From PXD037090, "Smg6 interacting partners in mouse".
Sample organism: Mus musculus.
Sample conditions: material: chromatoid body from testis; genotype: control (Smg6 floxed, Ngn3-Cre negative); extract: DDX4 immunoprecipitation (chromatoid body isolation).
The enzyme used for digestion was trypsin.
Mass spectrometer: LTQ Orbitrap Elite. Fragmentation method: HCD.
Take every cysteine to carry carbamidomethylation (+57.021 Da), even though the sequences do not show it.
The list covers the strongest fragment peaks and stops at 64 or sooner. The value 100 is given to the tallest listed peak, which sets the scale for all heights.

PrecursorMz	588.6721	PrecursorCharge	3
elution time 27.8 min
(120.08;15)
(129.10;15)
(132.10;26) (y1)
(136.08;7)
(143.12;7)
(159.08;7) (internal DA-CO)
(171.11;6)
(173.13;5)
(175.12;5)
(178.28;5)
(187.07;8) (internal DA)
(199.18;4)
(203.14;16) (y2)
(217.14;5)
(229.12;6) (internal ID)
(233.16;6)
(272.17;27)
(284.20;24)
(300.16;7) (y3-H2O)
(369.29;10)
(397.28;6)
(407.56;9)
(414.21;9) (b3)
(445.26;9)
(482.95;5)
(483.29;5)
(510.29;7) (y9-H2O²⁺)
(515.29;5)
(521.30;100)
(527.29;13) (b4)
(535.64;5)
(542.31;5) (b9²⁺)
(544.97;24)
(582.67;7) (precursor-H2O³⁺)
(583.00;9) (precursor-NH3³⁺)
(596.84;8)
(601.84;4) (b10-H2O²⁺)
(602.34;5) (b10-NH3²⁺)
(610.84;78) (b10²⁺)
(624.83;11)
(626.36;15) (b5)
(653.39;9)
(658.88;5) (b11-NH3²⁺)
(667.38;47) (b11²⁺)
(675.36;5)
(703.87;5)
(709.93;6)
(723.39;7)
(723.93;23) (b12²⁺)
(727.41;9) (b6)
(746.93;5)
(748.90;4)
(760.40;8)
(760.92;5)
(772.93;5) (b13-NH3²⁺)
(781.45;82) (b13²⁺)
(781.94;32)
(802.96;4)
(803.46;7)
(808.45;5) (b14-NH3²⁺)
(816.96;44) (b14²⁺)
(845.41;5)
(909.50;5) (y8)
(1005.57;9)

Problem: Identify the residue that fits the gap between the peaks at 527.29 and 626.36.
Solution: Subtraction gives 99.07, which matches the residue mass of valine (V) (99.07).

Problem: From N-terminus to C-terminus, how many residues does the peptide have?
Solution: Its length is 15 residues.

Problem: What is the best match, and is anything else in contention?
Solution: RQELVTKIDHILDAL
Estimated confidence: 99%

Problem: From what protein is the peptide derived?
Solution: Dolichyl-diphosphooligosaccharide--protein glycosyltransferase subunit 1 (Rpn1, Q91YQ5), residues 594 to 608.

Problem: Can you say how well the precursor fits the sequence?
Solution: Theoretical m/z = 588.6720, thus error = +0.2 ppm.

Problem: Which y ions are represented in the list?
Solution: y1, y2 and y8.

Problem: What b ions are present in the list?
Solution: b3, b4, b5, b6, b9, b10, b11, b12, b13 and b14.